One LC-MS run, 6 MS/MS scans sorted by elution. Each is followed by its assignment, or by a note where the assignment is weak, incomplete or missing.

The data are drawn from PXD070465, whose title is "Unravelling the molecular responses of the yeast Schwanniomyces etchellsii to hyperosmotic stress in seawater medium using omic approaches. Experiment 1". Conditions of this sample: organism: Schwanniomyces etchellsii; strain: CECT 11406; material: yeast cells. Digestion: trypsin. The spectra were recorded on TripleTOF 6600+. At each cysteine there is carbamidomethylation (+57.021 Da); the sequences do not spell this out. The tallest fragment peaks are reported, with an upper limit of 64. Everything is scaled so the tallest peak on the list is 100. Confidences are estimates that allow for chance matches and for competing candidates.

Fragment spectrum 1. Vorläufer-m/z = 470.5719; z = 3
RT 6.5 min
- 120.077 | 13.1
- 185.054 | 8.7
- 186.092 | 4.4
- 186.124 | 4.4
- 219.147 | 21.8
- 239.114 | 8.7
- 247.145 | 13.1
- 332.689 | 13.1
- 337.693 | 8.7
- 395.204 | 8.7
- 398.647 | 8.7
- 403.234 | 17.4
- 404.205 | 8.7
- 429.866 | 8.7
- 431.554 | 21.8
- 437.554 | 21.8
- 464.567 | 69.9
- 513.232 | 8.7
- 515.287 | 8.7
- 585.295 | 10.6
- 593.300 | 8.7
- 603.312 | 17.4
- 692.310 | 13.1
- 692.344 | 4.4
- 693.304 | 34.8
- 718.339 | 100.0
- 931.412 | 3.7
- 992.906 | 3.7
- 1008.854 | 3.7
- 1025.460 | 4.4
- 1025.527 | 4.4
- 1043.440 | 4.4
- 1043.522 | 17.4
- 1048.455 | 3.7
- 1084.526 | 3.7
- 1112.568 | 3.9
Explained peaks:
* 239.114 = b2
* 395.204 = b7-H2O^2
* 403.234 = y3
* 404.205 = b7^2
* 464.567 = precursor-H2O^3
* 585.295 = y5-H2O
* 593.300 = b5
* 603.312 = y5
* 718.339 = y6
Candidate: HTKPEVDEAERV 0.90
Share of listed intensity explained: 48%
Backbone bonds with an ion: 5 of 11
Measured neutral mass: 1408.694 Da

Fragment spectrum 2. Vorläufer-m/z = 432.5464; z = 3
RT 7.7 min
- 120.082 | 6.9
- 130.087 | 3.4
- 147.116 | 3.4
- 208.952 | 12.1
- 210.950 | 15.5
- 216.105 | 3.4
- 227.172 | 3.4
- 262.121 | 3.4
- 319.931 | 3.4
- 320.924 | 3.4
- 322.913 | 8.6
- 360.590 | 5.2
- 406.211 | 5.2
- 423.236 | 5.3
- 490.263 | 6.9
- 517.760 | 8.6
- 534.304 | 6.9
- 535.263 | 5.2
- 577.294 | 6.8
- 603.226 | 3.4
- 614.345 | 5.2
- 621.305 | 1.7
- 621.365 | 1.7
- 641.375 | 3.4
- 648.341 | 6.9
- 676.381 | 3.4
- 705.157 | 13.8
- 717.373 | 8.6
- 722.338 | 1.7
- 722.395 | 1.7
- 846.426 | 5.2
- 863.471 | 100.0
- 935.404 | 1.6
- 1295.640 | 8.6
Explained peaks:
* 120.082 = imm(F)
* 262.121 = b2
* 490.263 = y4
* 517.760 = y9^2
* 577.294 = y5
* 935.404 = b8
Candidate: FNDDKVSEVSR 0.90
Share of listed intensity explained: 12%
Backbone bonds with an ion: 4 of 10
Measured neutral mass: 1294.617 Da

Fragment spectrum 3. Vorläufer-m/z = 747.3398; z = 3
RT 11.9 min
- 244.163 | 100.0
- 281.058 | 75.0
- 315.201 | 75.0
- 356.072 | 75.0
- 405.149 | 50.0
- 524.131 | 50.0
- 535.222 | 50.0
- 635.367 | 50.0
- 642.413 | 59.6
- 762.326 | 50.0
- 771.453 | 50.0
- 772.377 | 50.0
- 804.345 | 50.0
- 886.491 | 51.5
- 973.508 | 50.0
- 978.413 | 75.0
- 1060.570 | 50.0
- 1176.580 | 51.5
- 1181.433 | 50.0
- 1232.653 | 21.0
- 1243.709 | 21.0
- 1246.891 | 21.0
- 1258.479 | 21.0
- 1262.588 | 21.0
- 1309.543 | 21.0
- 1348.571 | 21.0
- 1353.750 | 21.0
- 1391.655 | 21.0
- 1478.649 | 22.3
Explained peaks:
* 244.163 = y2
* 315.201 = y3
* 642.413 = y6
* 762.326 = b8
* 771.453 = y7
* 886.491 = y8
* 973.508 = y9
* 978.413 = b10
* 1060.570 = y10
* 1262.588 = y12
* 1391.655 = y13
* 1478.649 = y14
Candidate: GGKDESSTSESDSSDELTIAPK 0.90
Share of listed intensity explained: 47%
Backbone bonds with an ion: 10 of 21
Measured neutral mass: 2238.998 Da

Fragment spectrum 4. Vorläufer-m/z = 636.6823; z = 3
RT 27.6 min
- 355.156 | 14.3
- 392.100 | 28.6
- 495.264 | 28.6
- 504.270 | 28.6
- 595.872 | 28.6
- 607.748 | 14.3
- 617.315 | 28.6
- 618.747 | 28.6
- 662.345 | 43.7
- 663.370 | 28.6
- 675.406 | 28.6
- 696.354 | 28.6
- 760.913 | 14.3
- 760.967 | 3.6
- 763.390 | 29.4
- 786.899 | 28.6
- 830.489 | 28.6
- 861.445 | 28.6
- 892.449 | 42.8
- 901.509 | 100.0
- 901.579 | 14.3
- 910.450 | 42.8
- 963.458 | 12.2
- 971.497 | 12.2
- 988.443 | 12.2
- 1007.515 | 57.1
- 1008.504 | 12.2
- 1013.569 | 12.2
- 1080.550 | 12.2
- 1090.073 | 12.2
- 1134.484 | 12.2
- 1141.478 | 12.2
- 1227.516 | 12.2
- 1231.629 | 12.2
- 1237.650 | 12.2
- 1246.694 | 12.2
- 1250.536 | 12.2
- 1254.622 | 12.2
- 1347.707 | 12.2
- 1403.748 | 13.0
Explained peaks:
* 495.264 = y9-H2O^2
* 504.270 = y9^2
* 662.345 = y6
* 663.370 = b12-H2O^2
* 763.390 = y7
* 830.489 = b7
* 892.449 = y8-H2O
* 901.509 = b8
* 910.450 = y8
* 1007.515 = y9
* 1246.694 = b11
Candidate: FLVKVDQAPFTPVGFDK 0.90
Share of listed intensity explained: 48%
Backbone bonds with an ion: 5 of 16
Measured neutral mass: 1907.025 Da

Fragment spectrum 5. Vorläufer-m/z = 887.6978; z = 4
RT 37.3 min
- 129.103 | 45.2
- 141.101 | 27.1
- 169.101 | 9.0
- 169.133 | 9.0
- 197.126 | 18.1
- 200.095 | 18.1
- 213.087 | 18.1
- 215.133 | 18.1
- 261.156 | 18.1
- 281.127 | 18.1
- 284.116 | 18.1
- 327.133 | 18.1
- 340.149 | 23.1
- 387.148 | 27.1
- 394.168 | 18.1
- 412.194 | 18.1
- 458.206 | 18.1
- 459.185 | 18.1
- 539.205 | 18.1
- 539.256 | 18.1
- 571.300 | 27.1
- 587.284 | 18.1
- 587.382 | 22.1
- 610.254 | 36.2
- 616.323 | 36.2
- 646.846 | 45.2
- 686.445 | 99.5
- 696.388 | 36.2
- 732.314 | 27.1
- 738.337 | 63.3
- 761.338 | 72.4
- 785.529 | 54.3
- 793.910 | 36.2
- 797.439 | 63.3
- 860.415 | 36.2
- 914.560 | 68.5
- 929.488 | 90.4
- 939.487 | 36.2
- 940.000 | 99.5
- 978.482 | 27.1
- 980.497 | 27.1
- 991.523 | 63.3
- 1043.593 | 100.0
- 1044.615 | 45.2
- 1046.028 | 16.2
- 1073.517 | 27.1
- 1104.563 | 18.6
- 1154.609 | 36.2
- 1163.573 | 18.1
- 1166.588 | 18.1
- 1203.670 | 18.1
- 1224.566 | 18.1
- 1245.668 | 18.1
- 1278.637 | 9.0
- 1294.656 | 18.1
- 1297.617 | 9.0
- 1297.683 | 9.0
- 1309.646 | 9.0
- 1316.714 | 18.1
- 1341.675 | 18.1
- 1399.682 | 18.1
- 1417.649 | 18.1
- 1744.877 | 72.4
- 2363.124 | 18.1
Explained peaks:
* 616.323 = b6
* 761.338 = y7
* 793.910 = y15^2
* 860.415 = y8
* 929.488 = y18^2
* 1073.517 = b11
* 1297.683 = y12-H2O
* 1744.877 = y17
Candidate: TSLSNITPSGDLFDEIIGTPSSVIKDVPEGSESR 0.60
Measured neutral mass: 3546.762 Da

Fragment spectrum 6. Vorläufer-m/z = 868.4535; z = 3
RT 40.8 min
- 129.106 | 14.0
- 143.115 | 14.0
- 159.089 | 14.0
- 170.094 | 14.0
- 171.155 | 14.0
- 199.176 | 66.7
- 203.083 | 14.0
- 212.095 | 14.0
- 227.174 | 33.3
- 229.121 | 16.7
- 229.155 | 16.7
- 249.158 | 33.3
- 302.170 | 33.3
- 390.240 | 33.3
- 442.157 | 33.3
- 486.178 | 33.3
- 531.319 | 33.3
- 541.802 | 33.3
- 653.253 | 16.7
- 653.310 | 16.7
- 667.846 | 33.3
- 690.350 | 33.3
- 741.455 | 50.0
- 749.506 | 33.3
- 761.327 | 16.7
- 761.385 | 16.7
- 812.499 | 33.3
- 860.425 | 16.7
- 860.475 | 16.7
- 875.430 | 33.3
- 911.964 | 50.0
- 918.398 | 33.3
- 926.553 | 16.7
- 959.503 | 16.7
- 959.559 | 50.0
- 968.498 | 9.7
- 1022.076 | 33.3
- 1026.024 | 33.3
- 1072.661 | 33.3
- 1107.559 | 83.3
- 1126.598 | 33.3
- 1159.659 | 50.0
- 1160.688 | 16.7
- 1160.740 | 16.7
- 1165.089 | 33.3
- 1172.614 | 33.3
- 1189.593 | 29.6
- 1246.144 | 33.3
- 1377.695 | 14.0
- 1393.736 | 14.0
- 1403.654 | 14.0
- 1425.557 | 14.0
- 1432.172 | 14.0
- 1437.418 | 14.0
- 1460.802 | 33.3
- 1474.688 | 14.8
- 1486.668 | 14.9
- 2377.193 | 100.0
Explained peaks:
* 227.174 = b2
* 390.240 = b3
* 531.319 = y5
* 741.455 = y7
* 812.499 = y8
* 911.964 = y16^2
* 959.503 = y17-H2O^2
* 959.559 = y9
* 968.498 = y17^2
* 1026.024 = y18^2
* 1072.661 = y10
* 1107.559 = y19^2
* 1159.659 = y11
* 2377.193 = y20
Candidate: ILYYDLFTDYHSLFAPIVSTPK 0.99
Share of listed intensity explained: 37%
Backbone bonds with an ion: 11 of 21
Measured neutral mass: 2602.339 Da